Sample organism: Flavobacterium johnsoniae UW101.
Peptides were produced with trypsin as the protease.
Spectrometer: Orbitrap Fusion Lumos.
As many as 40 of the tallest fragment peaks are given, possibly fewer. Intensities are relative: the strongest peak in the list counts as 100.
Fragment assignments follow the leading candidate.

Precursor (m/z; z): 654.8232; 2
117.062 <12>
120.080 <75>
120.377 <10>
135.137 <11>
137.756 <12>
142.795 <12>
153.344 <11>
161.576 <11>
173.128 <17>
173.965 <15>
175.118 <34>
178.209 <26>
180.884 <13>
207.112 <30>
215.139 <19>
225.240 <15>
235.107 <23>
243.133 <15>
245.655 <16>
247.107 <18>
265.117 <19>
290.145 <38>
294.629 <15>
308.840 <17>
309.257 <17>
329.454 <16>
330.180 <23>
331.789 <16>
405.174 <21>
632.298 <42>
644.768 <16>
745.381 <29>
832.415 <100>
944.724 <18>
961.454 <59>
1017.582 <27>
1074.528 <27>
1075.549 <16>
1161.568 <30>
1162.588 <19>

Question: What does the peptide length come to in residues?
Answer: Peptide length = 11 residues.

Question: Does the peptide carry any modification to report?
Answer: No reportable modification.

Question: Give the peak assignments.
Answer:
| m/z | ion |
|---|---|
| 120.080 | F immonium |
| 175.118 | y1 |
| 207.112 | a2 |
| 215.139 | internal-LE-CO |
| 235.107 | b2 |
| 243.133 | internal-LE |
| 290.145 | y2 |
| 330.180 | b3-H2O |
| 405.174 | y3 |
| 632.298 | y5 |
| 745.381 | y6 |
| 832.415 | y7 |
| 961.454 | y8 |
| 1074.528 | y9 |
| 1161.568 | y10 |

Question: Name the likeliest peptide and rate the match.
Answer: FSLESINLDDR
Estimated probability: 99%

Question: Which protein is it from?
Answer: Oxygen sensor histidine kinase NreB (Fjoh_4627, A5FAZ2), residues 423 to 433.

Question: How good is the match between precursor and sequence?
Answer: The expected m/z is 654.8251, making the error -3.0 ppm.

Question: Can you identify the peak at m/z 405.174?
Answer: m/z 405.174 represents y3, namely the last 3 residues (DDR), charge 1+.